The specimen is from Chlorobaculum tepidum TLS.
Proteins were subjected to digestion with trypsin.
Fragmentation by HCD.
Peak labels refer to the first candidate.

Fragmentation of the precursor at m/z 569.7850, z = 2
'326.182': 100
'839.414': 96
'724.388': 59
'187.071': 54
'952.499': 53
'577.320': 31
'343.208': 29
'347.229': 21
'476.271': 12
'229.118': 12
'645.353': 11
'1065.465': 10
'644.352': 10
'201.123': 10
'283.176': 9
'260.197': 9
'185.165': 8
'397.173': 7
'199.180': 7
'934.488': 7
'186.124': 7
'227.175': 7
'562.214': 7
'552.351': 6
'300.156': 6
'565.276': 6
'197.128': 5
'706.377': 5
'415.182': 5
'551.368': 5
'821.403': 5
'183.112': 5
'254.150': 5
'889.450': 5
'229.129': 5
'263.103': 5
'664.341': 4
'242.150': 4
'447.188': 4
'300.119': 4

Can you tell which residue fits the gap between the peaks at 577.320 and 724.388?
The spacing comes out at 147.068. That corresponds to phenylalanine (F), residue mass 147.068.

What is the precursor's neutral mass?
1137.555 Da, which is the difference m/z − 1.00728 multiplied by 2.

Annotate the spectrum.
internal-SL-18 183.112, b2 187.071, internal-SL 201.123, internal-LD 229.118, y2 260.197, internal-DF 263.103, b3 300.156, y3 347.229, b4-18 397.173, b4 415.182, y4 476.271, y5 577.320, y6-18 706.377, y6 724.388, y7-18 821.403, y7 839.414, y8-18 934.488, y8 952.499

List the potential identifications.
GELDFTESLK
ID confidence: secure

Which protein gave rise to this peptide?
Phosphoserine phosphatase (serB, Q8KFZ7), residues 232 to 241.

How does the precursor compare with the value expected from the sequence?
Compared with the calculated m/z (569.7850), the error amounts to +0.1 ppm.